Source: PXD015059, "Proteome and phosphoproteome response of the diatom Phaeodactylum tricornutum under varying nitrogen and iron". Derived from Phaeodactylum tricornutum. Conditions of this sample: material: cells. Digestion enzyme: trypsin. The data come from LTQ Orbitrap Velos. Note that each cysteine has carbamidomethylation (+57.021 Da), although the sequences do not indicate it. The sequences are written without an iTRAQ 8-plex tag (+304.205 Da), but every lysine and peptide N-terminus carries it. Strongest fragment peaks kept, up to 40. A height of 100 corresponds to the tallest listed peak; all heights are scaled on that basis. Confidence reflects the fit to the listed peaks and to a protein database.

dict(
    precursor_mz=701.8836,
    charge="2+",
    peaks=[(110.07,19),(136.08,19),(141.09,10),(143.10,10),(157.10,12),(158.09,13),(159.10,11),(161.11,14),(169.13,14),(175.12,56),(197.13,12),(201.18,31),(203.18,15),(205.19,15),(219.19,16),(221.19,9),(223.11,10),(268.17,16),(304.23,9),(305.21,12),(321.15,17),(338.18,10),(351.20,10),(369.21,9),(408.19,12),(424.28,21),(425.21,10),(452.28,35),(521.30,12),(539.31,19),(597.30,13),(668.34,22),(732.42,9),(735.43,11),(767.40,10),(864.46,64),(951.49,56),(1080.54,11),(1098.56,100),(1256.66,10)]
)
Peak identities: 175.12 y1; 338.18 y2; 425.21 y3; 597.30 y5; 668.34 y6; 767.40 y7; 864.46 y8; 951.49 y9; 452.28 b1; 539.31 b2; 735.43 b4; 158.09 y1-NH3; 321.15 y2-NH3; 408.19 y3-NH3; 521.30 b2-H2O; 424.28 a1; 169.13 int. PV-CO; 197.13 int. PV; 268.17 int. PVA; 369.21 int. PVAT; 136.08 Imm-Y; 305.21 cleaved tag
Candidate sequences:
#1 FSPVATASYR | near certain, 99%
Modified residues: only the fixed ones; Formula: C57[13C]7H99N16[15N]O18; Precursor mass error: -2.3 ppm; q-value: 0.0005; Organism: Phaeodactylum tricornutum; Measured neutral mass: 1401.753 Da; Order not fixed by the main ion series: T6-A7